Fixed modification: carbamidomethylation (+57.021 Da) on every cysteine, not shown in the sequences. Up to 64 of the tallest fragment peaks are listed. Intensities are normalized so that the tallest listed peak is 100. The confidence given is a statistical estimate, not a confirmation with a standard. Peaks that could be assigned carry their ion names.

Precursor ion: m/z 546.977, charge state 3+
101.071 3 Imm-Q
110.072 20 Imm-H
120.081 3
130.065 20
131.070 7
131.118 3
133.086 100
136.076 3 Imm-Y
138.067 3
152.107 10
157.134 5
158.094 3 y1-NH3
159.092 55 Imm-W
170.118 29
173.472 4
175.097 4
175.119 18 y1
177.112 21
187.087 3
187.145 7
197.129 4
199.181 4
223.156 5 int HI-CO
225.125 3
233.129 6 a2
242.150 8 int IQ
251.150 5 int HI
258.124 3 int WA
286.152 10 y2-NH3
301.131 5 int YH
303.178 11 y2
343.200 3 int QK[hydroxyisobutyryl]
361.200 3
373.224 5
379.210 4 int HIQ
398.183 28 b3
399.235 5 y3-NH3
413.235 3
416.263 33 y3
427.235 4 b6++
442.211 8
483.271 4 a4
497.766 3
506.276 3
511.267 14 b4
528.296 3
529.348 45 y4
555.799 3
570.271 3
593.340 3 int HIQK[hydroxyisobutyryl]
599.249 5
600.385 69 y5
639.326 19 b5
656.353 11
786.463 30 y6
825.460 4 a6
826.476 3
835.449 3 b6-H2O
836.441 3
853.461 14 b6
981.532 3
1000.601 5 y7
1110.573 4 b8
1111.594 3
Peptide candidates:
* PYHIQK[hydroxyisobutyryl]WAILQR (fairly confident)
Calculated mass: 1637.9042 Da; Share of listed intensity explained: 61%; Bond coverage: 9 of 11; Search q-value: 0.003; Taxon: Mus musculus

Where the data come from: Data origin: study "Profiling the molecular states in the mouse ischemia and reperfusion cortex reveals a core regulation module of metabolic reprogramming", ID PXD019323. Taxon: Mus musculus. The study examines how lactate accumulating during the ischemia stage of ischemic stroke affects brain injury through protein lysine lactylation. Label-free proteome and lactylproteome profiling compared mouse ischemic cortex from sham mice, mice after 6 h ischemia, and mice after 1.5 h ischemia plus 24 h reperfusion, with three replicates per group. Cleavage enzyme: trypsin. The measurements used Q Exactive Plus as the mass spectrometer and HCD for fragmentation.